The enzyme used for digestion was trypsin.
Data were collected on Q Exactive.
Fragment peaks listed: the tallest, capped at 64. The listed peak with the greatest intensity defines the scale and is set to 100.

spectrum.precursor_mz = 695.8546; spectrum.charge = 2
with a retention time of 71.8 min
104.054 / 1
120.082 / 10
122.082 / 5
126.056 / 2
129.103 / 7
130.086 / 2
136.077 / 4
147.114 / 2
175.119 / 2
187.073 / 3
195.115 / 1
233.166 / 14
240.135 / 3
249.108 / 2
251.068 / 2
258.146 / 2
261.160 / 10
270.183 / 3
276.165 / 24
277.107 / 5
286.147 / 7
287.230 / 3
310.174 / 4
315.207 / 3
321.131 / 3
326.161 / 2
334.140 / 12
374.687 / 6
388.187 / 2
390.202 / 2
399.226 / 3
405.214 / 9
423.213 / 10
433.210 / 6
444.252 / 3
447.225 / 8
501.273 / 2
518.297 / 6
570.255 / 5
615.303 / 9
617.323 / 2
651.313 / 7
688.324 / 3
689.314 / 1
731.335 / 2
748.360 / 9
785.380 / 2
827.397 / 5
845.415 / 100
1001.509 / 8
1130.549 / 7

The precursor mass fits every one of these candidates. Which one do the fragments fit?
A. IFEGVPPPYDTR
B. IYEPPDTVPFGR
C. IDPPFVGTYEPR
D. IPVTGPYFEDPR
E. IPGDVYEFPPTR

Option A.

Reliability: 0.99
Peak assignments: 175.119 y1; 276.165 y2; 651.313 y5; 748.360 y6; 374.687 y6^2; 845.415 y7; 423.213 y7^2; 1001.509 y9; 1130.549 y10; 261.160 b2; 390.202 b3; 447.225 b4; 731.335 y6-NH3; 827.397 y7-H2O; 233.166 a2; 187.073 EG internal; 195.115 PP internal; 334.140 FEG internal; 433.210 FEGV internal; 570.255 PPPYD internal; 120.082 immonium F; 136.077 immonium Y